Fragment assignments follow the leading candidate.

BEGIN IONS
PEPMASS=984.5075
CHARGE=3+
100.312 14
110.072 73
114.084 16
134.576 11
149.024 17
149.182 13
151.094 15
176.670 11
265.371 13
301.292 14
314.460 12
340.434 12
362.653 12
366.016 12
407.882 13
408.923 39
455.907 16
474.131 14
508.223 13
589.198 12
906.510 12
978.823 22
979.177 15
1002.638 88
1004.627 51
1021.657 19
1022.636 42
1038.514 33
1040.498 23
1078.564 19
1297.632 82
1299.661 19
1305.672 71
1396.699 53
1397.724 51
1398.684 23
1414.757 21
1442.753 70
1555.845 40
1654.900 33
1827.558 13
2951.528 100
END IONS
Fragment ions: 1038.514 is y9, 1297.632 is y12, 1396.699 is y13, 906.510 is b6, 1078.564 is b8, 1305.672 is b10, 1442.753 is b11, 1555.845 is b12, 1654.900 is b13, 1414.757 is a11, 978.823 is prec-NH3+++, 2951.528 is prec, 110.072 is imm H
Assignment: [+229.1629]-LTTPTYGDLNHLVSATMSGVTTC[+71.0371]LR
Assignment confidence: 90%
Modified residues: a TMT 6/10/11-plex tag on the N-terminus and propionamide on C23
Elemental formula: C124[13C]4H212N33[15N]O41S2
Monoisotopic mass: 2950.5095 Da
Matched intensity: 50%
Bonds covered: 7 of 24
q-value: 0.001
Precursor neutral mass: 2950.501 Da
Residues whose order the peaks leave open: L1-Y6, G7-D8, L9-N10, S14-T16, M17-R25

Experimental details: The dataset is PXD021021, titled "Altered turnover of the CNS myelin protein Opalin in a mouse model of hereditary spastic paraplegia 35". The sample is from Mus musculus. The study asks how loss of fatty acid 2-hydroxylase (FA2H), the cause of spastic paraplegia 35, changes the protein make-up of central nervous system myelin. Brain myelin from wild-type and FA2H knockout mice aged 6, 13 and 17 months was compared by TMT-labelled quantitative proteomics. The sample: material: brain myelin; mixed conditions: wild type and FA2H knockout at 6, 13 and 17 months. enzyme=trypsin. Measured on LTQ Orbitrap Velos. These are deconvoluted peaks, so an ion of higher charge, the precursor included, can appear at its 1+ m/z.